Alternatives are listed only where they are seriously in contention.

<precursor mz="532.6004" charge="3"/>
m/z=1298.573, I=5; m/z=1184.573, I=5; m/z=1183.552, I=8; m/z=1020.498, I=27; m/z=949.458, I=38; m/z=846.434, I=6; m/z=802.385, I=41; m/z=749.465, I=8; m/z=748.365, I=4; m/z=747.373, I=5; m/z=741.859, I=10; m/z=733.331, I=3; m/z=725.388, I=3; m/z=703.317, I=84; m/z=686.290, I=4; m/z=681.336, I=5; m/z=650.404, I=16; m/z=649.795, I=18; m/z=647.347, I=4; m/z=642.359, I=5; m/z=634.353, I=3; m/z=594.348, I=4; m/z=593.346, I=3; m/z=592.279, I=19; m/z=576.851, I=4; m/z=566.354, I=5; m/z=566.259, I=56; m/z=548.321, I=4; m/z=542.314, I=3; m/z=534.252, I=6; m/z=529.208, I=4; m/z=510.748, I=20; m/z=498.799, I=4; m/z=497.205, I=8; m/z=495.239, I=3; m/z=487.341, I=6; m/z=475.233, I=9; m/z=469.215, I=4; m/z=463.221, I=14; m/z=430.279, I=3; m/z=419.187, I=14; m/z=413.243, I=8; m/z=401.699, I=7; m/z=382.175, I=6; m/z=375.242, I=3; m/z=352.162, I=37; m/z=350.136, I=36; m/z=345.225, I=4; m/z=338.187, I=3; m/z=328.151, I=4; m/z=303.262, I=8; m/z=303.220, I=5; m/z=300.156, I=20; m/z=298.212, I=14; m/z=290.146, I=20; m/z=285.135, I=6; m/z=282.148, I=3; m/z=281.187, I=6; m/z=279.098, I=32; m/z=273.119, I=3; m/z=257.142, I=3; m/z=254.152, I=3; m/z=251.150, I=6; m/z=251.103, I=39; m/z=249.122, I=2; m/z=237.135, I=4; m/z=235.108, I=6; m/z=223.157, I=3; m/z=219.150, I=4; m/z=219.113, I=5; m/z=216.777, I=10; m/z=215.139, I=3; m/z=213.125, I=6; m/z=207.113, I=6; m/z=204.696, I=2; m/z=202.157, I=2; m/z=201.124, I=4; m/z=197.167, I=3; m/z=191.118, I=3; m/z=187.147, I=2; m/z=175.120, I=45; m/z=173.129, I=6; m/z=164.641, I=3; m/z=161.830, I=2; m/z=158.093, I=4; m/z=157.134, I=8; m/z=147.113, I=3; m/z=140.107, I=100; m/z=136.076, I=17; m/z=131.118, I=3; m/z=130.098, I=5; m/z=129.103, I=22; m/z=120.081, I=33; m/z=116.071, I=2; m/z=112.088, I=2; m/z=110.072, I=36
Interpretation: LK(+56.03)DYAFVHFEDR 90%
Molecular formula: C75H106N18O21 | Calculated mass: 1594.7780 Da | Explained intensity: 69% | Source protein: Heterogeneous nuclear ribonucleoprotein R (HNRNPR, O43390) | Residues: 373-384 | Organism: Homo sapiens | Measured neutral mass: 1594.779 Da
Fragment matches: 110.072 [H immonium], 112.088 [R-NH3 immonium], 120.081 [F immonium], 136.076 [Y immonium], 158.093 [y1-NH3], 175.120 [y1], 191.118 [AF-CO internal], 207.113 [YA-CO internal], 219.113 [AF internal], 235.108 [YA internal], 237.135 [VH internal], 251.103 [DY-CO internal], 257.142 [HF-CO internal], 273.119 [y2-NH3], 279.098 [DY internal], 281.187 [b2-NH3], 285.135 [HF internal], 290.146 [y2], 298.212 [b2], 300.156 [K(+56.03)D internal], 350.136 [DYA internal], 352.162 [y5++], 382.175 [YAF internal], 401.699 [y6++], 413.243 [b3], 419.187 [y3], 463.221 [K(+56.03)DY internal], 475.233 [y7++], 497.205 [DYAF internal], 510.748 [y8++], 529.208 [HFED internal], 566.259 [y4], 592.279 [y9++], 647.347 [b5], 649.795 [y10++], 686.290 [y5-NH3], 703.317 [y5], 733.331 [y11-NH3++], 741.859 [y11++], 802.385 [y6], 949.458 [y7], 1020.498 [y8], 1183.552 [y9], 1298.573 [y10]

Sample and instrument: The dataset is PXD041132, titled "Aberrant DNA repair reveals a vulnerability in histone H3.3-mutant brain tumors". The sample was obtained from Homo sapiens. Sample conditions: strain: U2OS; material: cells (histone gel bands from total extract). Peptides were generated by digestion with trypsin. Fragmentation by HCD; spectra measured on Q Exactive HF.